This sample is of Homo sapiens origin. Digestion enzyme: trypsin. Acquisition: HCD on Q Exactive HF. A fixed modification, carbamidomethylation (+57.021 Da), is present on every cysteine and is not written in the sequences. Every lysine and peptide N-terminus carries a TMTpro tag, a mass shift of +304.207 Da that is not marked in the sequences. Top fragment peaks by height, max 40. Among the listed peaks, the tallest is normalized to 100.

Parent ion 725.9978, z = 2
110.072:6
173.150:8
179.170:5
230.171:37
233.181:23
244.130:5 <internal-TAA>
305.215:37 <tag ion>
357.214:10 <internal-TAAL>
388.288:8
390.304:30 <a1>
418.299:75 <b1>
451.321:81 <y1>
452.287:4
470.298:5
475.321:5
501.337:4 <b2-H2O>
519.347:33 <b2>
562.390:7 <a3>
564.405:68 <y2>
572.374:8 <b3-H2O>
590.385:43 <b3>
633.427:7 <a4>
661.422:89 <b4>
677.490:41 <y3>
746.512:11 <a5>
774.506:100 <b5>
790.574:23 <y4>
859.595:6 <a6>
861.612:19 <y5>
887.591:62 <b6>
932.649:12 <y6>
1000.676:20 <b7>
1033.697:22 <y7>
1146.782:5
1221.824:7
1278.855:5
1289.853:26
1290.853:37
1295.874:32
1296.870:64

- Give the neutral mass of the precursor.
  The m/z less the proton mass (1.00728), all multiplied by 2, is 1449.981 Da.

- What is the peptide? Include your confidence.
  {"LTAALILK": "99%"}

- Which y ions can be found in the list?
  y1, y2, y3, y4, y5, y6 and y7.

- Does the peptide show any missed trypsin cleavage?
  No missed sites.

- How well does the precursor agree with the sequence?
  The calculated m/z comes out at 725.9963, for an error of +2.1 ppm.

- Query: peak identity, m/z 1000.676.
  The ion b7 gives the peak at m/z 1000.676; it corresponds to the first 7 residues (LTAALIL), charge 1+.